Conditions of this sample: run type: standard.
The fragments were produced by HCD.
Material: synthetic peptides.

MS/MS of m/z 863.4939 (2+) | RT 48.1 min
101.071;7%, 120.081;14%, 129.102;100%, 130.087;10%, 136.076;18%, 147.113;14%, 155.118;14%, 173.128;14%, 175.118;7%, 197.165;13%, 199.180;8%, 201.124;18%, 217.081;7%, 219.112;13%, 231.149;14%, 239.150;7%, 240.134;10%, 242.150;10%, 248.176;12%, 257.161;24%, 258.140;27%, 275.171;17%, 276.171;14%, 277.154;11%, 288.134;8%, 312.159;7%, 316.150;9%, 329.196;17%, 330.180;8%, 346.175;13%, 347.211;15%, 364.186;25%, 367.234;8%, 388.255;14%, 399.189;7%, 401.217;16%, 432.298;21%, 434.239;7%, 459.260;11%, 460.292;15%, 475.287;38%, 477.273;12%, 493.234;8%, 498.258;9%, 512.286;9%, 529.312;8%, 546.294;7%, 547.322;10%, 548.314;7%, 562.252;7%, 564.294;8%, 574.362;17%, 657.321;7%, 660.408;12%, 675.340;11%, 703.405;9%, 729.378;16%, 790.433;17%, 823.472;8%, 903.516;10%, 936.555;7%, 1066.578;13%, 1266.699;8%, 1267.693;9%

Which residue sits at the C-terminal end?
That is lysine (K).

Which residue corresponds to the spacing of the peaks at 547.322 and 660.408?
The observed gap, 113.086, agrees with the residue mass of leucine or isoleucine (L/I), 113.084.

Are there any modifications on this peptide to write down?
The answer is no.

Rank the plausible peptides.
KFAISIYLSEVSLQK
Match confidence: 99%
Competing matches: none found

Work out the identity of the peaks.
101.071,Q immonium
120.081,F immonium
129.102,y1-H2O
130.087,y1-NH3
136.076,Y immonium
147.113,y1
173.128,int. IS-CO
201.124,int. IS
217.081,int. SE
219.112,int. FA
242.150,int. LQ
248.176,a2
257.161,y2-H2O
275.171,y2
276.171,b2
277.154,int. IY
316.150,int. SEV
329.196,b3-H2O
330.180,b3-NH3
346.175,int. SIY-H2O
347.211,b3
364.186,int. SIY
388.255,y3
432.298,a4
460.292,b4
475.287,y4
477.273,int. ISIY
529.312,b5-H2O
547.322,b5
660.408,b6
703.405,y6
790.433,y7
823.472,b7
903.516,y8
936.555,b8
1066.578,y9
1266.699,y11
1267.693,y11 isotope

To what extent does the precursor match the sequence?
Computed m/z 863.4929, giving +1.1 ppm error.

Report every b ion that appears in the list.
b2, b3, b4, b5, b6, b7 and b8.

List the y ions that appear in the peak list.
y1, y2, y3, y4, y6, y7, y8, y9 and y11.